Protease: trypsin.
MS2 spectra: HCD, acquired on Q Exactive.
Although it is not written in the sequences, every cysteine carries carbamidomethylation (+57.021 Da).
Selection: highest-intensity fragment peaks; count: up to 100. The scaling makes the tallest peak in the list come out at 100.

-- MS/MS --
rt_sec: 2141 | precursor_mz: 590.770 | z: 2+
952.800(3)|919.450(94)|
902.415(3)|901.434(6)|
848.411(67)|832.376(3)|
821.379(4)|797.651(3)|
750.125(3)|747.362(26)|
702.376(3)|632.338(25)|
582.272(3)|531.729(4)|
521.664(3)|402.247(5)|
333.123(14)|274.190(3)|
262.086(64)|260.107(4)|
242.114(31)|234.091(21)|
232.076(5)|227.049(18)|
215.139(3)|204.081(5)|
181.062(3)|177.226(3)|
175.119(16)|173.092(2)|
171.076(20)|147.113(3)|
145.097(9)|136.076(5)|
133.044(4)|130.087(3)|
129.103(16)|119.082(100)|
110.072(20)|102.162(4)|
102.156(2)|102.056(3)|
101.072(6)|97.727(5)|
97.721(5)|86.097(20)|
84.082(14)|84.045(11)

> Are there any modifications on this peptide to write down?
No modifications to list.

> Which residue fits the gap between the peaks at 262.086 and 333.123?
A difference of 71.037 is observed; it matches alanine (A), residue mass 71.037.

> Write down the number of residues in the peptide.
Its length is 10 residues.

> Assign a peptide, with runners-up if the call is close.
#1 TCATDTENIR	firm

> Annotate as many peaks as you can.
175.119 -> y1; 402.247 -> y3; 632.338 -> y5; 747.362 -> y6; 848.411 -> y7; 919.450 -> y8; 262.086 -> b2; 333.123 -> b3; 901.434 -> y8-H2O; 902.415 -> y8-NH3; 531.729 -> y9-NH3++; 234.091 -> a2; 145.097 -> int(AT-CO); 173.092 -> int(AT); 204.081 -> int(CA-CO); 232.076 -> int(CA); 84.045 -> imm(E-H2O); 86.097 -> imm(L/I); 102.056 -> imm(E); 133.044 -> imm(C(cam))

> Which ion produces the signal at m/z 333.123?
The signal at m/z 333.123 is annotated b3: the first 3 residues (TCA), charge 1+.